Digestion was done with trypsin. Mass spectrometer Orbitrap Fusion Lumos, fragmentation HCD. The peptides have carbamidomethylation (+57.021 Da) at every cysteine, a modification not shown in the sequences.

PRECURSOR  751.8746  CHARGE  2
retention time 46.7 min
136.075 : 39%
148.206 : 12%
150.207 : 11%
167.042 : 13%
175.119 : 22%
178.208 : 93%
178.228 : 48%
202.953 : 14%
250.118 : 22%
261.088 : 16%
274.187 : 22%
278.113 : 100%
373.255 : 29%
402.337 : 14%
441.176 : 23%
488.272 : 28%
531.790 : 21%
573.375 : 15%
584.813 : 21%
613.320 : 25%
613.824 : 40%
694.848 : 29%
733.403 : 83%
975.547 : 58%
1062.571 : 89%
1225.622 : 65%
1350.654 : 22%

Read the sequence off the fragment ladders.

Precursor (2+) at m/z 751.8746: neutral mass 1501.735 Da.

From a start of water plus a proton (19.018), the y ions read from the C-terminal end:
y1 175.119: +156.101 = R
y2 274.187: +99.068 = V
y3 373.255: +99.068 = V
y5 573.375: +200.120 = a gap that may be L/I + S, or T + V (this step gives no order)
y6 733.403: +160.028 = C(+57.02)
y? 975.547: +242.144 = a gap that may be E + L/I, or K + N (this step gives no order)
y? 1062.571: +87.024 = S
Last y ion to MH+: 440.17 = an unresolved gap

b series | from N-terminus | start H+ (1.007):
b2 278.113: +277.106 = a gap that may be N + Y (this step gives no order)
b3 441.176: +163.063 = Y

These steps get as far as [277.106]YS[242.144]C[200.120]VVR, leaving the gaps open.

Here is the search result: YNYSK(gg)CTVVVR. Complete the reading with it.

277.106 = YN (calculated 277.106)
242.144 = K(gg) (calculated 242.138)
200.120 = TV (calculated 200.116)
The whole peptide comes to 1501.735 Da, against 1501.735 measured.

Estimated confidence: very high, 99%
Matched peaks:
ion	m/z
Imm-Y	136.075
y1	175.119
a2	250.118
b2-NH3	261.088
y2	274.187
b2	278.113
y3	373.255
b3	441.176
y7++	488.272
y8++	531.790
y5	573.375
y9++	613.320
y6	733.403
y7	975.547
y8	1062.571